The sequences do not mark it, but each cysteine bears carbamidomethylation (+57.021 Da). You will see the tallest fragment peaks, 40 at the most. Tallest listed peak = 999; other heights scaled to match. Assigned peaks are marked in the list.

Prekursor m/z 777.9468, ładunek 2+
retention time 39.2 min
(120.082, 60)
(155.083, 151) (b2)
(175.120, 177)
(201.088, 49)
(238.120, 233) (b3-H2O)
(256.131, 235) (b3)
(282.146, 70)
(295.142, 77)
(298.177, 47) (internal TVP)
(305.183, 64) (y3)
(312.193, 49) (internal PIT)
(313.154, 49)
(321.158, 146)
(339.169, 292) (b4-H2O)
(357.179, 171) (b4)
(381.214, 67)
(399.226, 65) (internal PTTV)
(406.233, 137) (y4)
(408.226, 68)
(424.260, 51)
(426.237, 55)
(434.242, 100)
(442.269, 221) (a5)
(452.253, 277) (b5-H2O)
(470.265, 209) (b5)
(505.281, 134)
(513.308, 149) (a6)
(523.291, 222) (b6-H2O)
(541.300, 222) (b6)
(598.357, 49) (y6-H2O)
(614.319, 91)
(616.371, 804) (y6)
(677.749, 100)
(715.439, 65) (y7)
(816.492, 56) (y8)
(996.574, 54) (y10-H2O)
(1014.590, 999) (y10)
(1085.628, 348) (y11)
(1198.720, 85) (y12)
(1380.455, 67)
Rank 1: PGTTLAPTTVPITSAK (very high)
Mods: none
Formula: C69H119N17O23
Precursor mass error: +8.1 ppm
Bonds covered: 10 of 15
Organism: Homo sapiens
Neutral mass: 1553.879 Da
Order not shown by the fragments: P1-G2, P7-T8, P11-I12, S14-K16

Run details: Derived from Homo sapiens. Peptides were fragmented with HCD.